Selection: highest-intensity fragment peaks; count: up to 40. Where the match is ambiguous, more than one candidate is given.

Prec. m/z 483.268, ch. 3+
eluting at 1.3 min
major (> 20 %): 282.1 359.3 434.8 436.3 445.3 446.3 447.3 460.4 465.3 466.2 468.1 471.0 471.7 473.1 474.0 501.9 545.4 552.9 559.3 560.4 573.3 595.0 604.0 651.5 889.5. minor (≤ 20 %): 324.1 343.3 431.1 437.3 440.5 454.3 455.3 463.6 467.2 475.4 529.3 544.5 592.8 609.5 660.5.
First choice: GALTSVQTMISLAR - confident
Mods: none
Molecular formula: C61H110N18O20S
Monoisotopic mass: 1446.7864 Da
Bonds covered: 7 of 13
Peak labels: b4 at 343.3 | y3 at 359.3 | b9-H2O^2 at 436.3 | b9^2 at 445.3 | y4 at 446.3 | y4+i at 447.3 | y8^2 at 460.4 | b10^2 at 501.9 | b6 at 529.3 | b11^2 at 545.4 | y5 at 559.3 | y5+i at 560.4 | b12-H2O^2 at 592.8 | y11^2 at 604.0 | y12^2 at 660.5 | b9 at 889.5

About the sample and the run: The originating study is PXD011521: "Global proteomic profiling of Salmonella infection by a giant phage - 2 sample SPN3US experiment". Enzyme: trypsin. Mass spectrometer used: LTQ Orbitrap Velos. Fragments were measured at unit resolution, so match them within 0.5 m/z.